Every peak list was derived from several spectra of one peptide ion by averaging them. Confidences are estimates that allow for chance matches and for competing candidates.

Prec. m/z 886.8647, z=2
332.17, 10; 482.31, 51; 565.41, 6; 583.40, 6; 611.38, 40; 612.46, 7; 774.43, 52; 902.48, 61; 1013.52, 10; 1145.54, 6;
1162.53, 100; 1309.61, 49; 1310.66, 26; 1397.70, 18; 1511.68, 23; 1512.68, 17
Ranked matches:
1) FNDSFMEQYEGYSR (near certain)
Modified residues: none | Molecular formula: C78H105N19O27S | Calculated mass: 1771.7148 Da | Explained intensity: 88% | Backbone bonds with an ion: 6 of 13
Fragment ions: 1162.53 = y9+, 902.48 = y7+, 774.43 = y6+, 482.31 = y4+, 1309.61 = y10+, 611.38 = y5+, 1310.66 = y10+ 13C, 1511.68 = y12+ or b12+, 1013.52 = y8-H2O+, 612.46 = y5+ 13C, 583.40 = a5+

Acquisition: In terms of species, the sample is from Zea mays. How were the ions fragmented? By HCD. The fragment scans are low resolution (about ±0.5 m/z).